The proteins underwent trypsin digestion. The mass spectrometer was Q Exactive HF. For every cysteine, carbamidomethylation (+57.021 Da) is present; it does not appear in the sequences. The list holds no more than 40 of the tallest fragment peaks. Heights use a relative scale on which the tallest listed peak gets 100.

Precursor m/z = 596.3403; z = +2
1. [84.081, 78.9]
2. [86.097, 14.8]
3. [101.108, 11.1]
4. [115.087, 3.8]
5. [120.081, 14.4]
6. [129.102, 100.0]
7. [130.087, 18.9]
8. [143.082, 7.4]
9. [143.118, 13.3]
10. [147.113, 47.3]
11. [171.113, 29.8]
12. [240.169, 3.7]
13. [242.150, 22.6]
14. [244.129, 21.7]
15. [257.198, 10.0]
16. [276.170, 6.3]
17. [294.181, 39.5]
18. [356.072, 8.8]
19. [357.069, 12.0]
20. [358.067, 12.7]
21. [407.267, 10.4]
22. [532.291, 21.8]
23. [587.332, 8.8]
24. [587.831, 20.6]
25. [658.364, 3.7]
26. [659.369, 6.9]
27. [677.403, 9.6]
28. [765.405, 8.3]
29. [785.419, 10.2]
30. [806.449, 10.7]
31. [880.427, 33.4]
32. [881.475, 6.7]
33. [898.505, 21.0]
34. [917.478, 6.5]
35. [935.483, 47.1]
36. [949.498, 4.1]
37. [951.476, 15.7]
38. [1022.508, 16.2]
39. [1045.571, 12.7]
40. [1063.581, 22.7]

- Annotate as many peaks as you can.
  {"84.081": "imm(K-NH3)", "86.097": "imm(L/I)", "101.108": "a_1", "120.081": "imm(F)", "129.102": "y_1-H2O", "130.087": "y_1-NH3", "147.113": "y_1", "240.169": "b_2-NH3", "257.198": "b_2", "276.170": "y_2-H2O", "294.181": "y_2", "407.267": "y_3", "532.291": "y_9^2+", "587.332": "precursor-H2O^2+", "587.831": "precursor-NH3^2+", "677.403": "y_6", "785.419": "b_7", "806.449": "y_7", "881.475": "b_8-NH3", "898.505": "b_8", "917.478": "y_8-H2O", "935.483": "y_8", "1045.571": "b_9", "1063.581": "y_9"}

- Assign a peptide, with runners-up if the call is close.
  KKEEGNVLFK 99%

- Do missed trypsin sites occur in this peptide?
  2 (after K1 and K2).

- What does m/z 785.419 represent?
  Assignment for m/z 785.419: b_7, i.e. the first 7 residues (KKEEGNV), charge 1+.

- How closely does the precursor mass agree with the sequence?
  Computed m/z 596.3402, giving +0.1 ppm error.